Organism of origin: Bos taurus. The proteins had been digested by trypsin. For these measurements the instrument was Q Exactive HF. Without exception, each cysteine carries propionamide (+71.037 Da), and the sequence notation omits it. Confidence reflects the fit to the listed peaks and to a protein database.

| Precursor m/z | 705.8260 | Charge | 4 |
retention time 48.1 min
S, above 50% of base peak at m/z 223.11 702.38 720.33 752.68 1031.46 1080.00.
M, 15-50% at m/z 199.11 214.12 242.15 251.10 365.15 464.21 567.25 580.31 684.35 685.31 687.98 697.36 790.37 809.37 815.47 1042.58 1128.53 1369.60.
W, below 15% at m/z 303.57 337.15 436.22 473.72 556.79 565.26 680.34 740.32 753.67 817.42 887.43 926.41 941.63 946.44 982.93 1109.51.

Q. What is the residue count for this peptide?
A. Its length is 23 residues.

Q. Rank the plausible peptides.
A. SYNVTPPPIEESHPYYHEIYNDR [99%]

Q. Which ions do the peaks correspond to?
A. 199.11 is internal TP | 214.12 is internal NV | 223.11 is a2 | 251.10 is b2 | 337.15 is a3 | 365.15 is b3 | 436.22 is a4 | 464.21 is b4 | 473.72 is y7^2 | 565.26 is b5 | 567.25 is y4 | 680.34 is y5 | 685.31 is y10^2 | 687.98 is y16^3 | 720.33 is y17^3 | 752.68 is y18^3 | 809.37 is y6 | 926.41 is y14^2 | 946.44 is y7 | 982.93 is y15^2 | 1031.46 is y16^2 | 1080.00 is y17^2 | 1109.51 is y8 | 1128.53 is y18^2 | 1369.60 is y10

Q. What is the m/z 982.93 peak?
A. Identity of m/z 982.93: y15^2 - the last 15 residues (IEESHPYYHEIYNDR), charge 2+.

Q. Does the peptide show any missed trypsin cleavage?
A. No, none.